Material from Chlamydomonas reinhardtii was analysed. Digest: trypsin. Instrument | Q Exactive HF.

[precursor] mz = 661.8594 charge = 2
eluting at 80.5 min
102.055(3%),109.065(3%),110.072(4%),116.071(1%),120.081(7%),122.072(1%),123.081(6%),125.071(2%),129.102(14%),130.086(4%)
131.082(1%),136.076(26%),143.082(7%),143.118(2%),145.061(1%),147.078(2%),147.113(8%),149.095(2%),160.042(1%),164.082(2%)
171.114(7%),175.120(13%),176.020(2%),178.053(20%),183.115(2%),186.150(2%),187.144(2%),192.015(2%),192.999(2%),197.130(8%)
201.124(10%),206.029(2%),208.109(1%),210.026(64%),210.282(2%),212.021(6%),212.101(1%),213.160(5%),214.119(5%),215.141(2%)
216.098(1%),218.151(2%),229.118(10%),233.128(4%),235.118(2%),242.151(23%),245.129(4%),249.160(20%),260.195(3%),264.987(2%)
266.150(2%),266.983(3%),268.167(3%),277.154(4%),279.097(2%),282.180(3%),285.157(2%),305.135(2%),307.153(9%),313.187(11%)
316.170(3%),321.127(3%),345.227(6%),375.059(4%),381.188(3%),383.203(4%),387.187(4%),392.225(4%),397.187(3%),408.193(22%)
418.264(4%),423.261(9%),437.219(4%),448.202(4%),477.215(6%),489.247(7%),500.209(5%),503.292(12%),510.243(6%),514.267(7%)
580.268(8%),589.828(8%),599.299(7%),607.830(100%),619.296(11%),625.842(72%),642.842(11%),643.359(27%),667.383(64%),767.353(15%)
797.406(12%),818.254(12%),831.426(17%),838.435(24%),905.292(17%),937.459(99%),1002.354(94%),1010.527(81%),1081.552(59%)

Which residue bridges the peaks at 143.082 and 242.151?
A gap of 99.069 fits valine (V), residue mass 99.068.

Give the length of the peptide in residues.
Length: 13 residues.

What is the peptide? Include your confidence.
  AAVAATGNPFYIK | confident

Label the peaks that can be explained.
y1 147.113, y2 260.195, y3 423.261, y5 667.383, y7 838.435, y9 1010.527, y10 1081.552, b2 143.082, b3 242.151, b4 313.187, y1-H2O 129.102, y1-NH3 130.086, b2-H2O 125.071, internal PFY 408.193, imm(F) 120.081, imm(Y) 136.076